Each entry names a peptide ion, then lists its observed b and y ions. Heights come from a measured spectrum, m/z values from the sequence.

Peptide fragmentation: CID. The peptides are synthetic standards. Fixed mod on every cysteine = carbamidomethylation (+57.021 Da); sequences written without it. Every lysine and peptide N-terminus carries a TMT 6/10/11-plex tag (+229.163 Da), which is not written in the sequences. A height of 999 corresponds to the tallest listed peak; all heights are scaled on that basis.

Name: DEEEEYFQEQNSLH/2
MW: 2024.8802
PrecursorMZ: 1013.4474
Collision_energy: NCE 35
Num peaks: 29
345.1971 120 b1
356.1928 50 y3
470.2358 80 y4
474.2397 120 b2
583.2673 10 y9²⁺
598.2944 110 y5
603.2823 210 b3
647.7886 10 y10²⁺
712.3099 20 y11²⁺
727.3369 210 y6
732.3250 310 b4
776.8312 40 y12²⁺
841.3525 20 y13²⁺
855.3955 150 y7
861.3676 709 b5
1002.4639 120 y8
1024.4309 739 b6
1165.5272 260 y9
1171.4993 999 b7
1294.5698 130 y10
1299.5579 679 b8
1423.6124 100 y11
1428.6005 779 b9
1552.6550 70 y12
1556.6591 310 b10
1670.7019 170 b11
1681.6976 90 y13
1757.7340 230 b12
1870.8180 450 b13

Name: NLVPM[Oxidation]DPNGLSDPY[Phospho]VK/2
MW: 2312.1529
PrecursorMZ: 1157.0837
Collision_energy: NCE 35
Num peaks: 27
344.2131 40 b1
376.2757 60 y1
457.2972 130 b2
475.3441 20 y2
556.3656 450 b3
718.3738 20 y3
800.4538 20 b5
815.4266 999 y4
879.4046 40 y13²⁺
915.4807 629 b6
928.9388 10 y14²⁺
930.4535 40 y5
1017.4855 40 y6
1126.5764 50 b8
1130.5696 20 y7
1187.5911 40 y8
1296.6819 40 b10
1301.6340 50 y9
1383.7140 30 b11
1398.6868 589 y10
1498.7410 500 b12
1513.7137 20 y11
1595.7937 20 b13
1660.7491 40 y12
1757.8019 250 y13
1856.8702 20 y14
1937.8917 30 b15

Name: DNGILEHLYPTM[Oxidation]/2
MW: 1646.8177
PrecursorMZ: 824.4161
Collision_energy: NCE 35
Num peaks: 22
267.1009 30 y2
345.1971 40 b1
364.1537 410 y3
459.2401 10 b2
504.7692 250 b7²⁺
516.2615 10 b3
527.2170 200 y4
561.3113 400 b8²⁺
629.3456 140 b4
640.3011 20 y5
642.8429 470 b9²⁺
691.3693 30 b10²⁺
741.8931 50 b11²⁺
742.4297 130 b5
777.3600 60 y6
871.4723 250 b6
906.4026 20 y7
1008.5312 220 b7
1019.4866 20 y8
1121.6152 410 b8
1284.6786 999 b9
1303.6351 20 y11